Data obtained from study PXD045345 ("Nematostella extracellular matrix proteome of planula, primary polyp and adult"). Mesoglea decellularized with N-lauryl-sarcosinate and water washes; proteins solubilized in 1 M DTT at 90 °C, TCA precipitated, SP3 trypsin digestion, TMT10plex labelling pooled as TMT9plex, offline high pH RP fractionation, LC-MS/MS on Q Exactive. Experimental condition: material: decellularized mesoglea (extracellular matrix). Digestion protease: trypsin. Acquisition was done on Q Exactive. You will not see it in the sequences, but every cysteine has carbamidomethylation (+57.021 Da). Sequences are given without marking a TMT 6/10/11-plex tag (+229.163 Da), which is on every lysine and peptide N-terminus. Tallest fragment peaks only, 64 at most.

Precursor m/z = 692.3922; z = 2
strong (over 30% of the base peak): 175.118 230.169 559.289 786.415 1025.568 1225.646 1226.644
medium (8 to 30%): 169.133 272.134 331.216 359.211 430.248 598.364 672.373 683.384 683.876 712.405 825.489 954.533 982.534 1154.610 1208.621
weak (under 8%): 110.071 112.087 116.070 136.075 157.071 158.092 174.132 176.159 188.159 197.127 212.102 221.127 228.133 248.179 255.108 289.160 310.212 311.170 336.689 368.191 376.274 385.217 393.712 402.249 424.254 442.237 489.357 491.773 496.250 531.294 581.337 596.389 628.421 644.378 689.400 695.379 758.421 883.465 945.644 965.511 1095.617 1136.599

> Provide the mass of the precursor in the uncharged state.
In daltons, 1382.770, from (m/z − 1.00728) × 2.

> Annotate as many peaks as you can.
175.118	y1 +R
289.160	y2 +N
598.364	y5 +PVI
712.405	y6 +N
825.489	y7 +L
954.533	y8 +E
1025.568	y9 +A
359.211	b1 +E
430.248	b2 +A
559.289	b3 +E
672.373	b4 +L
786.415	b5 +N
883.465	b6 +P
982.534	b7 +V
1095.617	b8 +I
158.092	y1-NH3
272.134	y2-NH3
385.217	y3-NH3
581.337	y5-NH3
695.379	y6-NH3
965.511	b7-NH3
331.216	a1
531.294	a3
644.378	a4
758.421	a5
683.384	prec-H2O 2+
683.876	prec-NH3 2+
169.133	PV-CO internal
197.127	PV internal
212.102	NP internal
228.133	LN internal
310.212	PVI internal
311.170	NPV internal
424.254	LNPV internal
112.087	imm R-NH3
230.169	whole tag

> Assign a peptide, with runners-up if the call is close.
EAELNPVINR
Probability: 99%

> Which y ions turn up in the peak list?
y1, y2, y5, y6, y7, y8 and y9.